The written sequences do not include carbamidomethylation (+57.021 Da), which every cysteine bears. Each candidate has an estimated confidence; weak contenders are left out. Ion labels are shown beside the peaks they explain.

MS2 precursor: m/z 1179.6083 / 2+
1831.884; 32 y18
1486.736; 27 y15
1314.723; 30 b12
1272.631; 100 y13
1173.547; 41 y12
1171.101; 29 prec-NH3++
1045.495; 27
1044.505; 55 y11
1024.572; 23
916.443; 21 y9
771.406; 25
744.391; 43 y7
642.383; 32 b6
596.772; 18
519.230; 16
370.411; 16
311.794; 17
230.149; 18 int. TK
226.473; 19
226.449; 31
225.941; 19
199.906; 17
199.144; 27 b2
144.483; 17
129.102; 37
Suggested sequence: VVVTKDETTIVEGAGDAEAIQGR
How sure: 90%
Theoretical neutral mass: 2357.2074 Da
Share of listed intensity explained: 62%
Residues the ladder does not order: V3-K5, E7-T8, T9-I10, G13-A14, G15-D16, A17-R23

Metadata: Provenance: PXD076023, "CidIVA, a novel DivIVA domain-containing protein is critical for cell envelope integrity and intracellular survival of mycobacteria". Experimental condition: organism: Mycobacterium smegmatis; material: cell lysate immunoprecipitate; treatment: anti-FLAG pull-down; time: 12 h growth. Digested with trypsin. The instrument in this experiment was orbitrap; ions were fragmented by HCD.